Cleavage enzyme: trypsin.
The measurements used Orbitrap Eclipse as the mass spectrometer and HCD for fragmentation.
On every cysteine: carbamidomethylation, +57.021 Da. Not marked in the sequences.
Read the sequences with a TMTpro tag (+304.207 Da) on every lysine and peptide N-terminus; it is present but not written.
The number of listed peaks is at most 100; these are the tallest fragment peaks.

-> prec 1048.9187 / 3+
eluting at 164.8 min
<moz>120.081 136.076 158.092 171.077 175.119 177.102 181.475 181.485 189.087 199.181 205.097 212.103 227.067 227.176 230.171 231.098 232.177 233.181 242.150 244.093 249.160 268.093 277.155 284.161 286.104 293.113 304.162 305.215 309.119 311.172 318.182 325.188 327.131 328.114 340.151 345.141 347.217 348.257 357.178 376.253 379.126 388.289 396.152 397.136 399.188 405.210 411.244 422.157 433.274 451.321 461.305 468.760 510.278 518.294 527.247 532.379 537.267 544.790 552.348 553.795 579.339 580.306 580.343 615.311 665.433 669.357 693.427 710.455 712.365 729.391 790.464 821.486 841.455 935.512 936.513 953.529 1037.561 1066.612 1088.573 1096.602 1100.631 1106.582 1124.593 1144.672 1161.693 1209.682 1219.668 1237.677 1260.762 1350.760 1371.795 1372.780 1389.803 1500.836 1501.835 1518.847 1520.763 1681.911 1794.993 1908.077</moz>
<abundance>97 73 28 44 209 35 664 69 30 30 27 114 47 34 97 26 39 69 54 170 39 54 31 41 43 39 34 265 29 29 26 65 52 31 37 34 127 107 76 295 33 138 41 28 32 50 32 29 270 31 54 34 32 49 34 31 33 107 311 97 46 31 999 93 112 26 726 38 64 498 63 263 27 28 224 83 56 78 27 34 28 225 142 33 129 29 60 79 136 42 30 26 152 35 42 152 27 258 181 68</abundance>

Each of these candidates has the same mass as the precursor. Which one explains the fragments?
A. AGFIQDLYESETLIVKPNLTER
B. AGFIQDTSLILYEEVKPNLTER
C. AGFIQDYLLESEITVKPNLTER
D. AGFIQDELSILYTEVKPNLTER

Answer: B (AGFIQDTSLILYEEVKPNLTER).

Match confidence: firm
Annotation:
* 175.119 = y1
* 304.162 = y2
* 405.210 = y3
* 518.294 = y4
* 729.391 = y6
* 1161.693 = y7
* 1260.762 = y8
* 1389.803 = y9
* 1518.847 = y10
* 1681.911 = y11
* 841.455 = y11^2
* 1794.993 = y12
* 1908.077 = y13
* 376.253 = b1
* 433.274 = b2
* 580.343 = b3
* 693.427 = b4
* 821.486 = b5
* 936.513 = b6
* 1037.561 = b7
* 1124.593 = b8
* 1237.677 = b9
* 1350.760 = b10
* 158.092 = y1-NH3
* 615.311 = y5-NH3
* 712.365 = y6-NH3
* 1144.672 = y7-NH3
* 1371.795 = y9-H2O
* 1372.780 = y9-NH3
* 1500.836 = y10-H2O
* 1106.582 = b8-H2O
* 1219.668 = b9-H2O
* 348.257 = a1
* 552.348 = a3
* 665.433 = a4
* 1096.602 = a8
* 1209.682 = a9
* 171.077 = internal-TS-H2O
* 177.102 = internal-GF-CO
* 189.087 = internal-TS
* 199.181 = internal-LI-CO
* 205.097 = internal-GF
* 212.103 = internal-PN
* 227.176 = internal-LI
* 231.098 = internal-TE
* 242.150 = internal-IQ
* 244.093 = internal-QD
* 249.160 = internal-LY-CO
* 277.155 = internal-LY
* 293.113 = internal-YE
* 318.182 = internal-GFI
* 325.188 = internal-PNL
* 327.131 = internal-QDT-H2O
* 345.141 = internal-QDT
* 357.178 = internal-IQD
* 422.157 = internal-YEE
* 532.379 = internal-VK
* 790.464 = internal-EEVK
* 120.081 = immonium F
* 136.076 = immonium Y
* 305.215 = tag ion
* 1501.835 = y10-H2O iso1